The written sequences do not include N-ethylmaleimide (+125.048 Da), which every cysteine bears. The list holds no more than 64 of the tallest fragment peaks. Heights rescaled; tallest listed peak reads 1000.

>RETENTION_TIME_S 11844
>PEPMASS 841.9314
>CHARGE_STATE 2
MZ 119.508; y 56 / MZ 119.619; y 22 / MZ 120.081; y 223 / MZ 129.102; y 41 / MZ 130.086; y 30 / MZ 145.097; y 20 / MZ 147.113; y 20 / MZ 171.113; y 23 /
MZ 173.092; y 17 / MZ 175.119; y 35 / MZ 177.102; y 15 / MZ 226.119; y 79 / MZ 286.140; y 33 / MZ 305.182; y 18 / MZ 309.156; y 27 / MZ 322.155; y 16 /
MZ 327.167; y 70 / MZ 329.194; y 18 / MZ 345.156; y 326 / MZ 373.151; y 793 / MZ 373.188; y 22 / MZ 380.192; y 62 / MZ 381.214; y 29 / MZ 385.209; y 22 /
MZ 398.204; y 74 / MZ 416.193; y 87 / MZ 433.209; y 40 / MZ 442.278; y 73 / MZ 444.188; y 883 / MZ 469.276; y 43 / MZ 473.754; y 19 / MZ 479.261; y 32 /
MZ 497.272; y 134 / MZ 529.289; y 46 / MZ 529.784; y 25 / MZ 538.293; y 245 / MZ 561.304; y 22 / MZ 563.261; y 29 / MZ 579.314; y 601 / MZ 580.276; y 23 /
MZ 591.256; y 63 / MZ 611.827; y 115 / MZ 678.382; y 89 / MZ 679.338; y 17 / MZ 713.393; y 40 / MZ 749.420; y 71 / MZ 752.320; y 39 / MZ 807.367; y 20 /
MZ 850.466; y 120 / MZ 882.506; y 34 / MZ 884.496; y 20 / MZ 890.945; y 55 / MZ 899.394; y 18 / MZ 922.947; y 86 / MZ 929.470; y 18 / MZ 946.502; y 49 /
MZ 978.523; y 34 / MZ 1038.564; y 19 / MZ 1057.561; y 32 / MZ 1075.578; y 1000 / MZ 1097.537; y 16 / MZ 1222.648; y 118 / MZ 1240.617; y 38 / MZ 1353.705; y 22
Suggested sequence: QGGFAFPQTAVPTSFK (very high, 99%)
Theoretical neutral mass: 1681.8464 Da; Share of listed intensity explained: 79%; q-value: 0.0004; Neutral mass: 1681.848 Da; Residues whose order the peaks leave open: Q1-A5, P12-T13, S14-F15
Labelled peaks: 120.081 = immonium F | 129.102 = y1-H2O | 130.086 = y1-NH3 | 145.097 = int(TA-CO) | 147.113 = y1 | 171.113 = int(AV) | 173.092 = int(TA) | 226.119 = int(PQ) | 286.140 = int(PTS) | 309.156 = int(PQT-H2O) | 327.167 = int(PQT) | 373.151 = b4-NH3 | 373.188 = int(FPQ) | 381.214 = y3 | 385.209 = int(VPTS) | 398.204 = int(PQTA) | 433.209 = int(PTSF) | 444.188 = b5-NH3 | 497.272 = int(PQTAV) | 529.289 = y10-H2O++ | 529.784 = y10-NH3++ | 538.293 = y10++ | 561.304 = y5-H2O | 579.314 = y5 | 591.256 = b6-NH3 | 611.827 = y11++ | 678.382 = y6 | 749.420 = y7 | 850.466 = y8 | 978.523 = y9 | 1057.561 = y10-H2O | 1075.578 = y10 | 1222.648 = y11

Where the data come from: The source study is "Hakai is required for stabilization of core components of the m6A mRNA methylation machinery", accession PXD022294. The biological material was derived from Drosophila melanogaster. The digest was prepared with trypsin. The spectra come from Q Exactive Plus, and fragmentation was by HCD.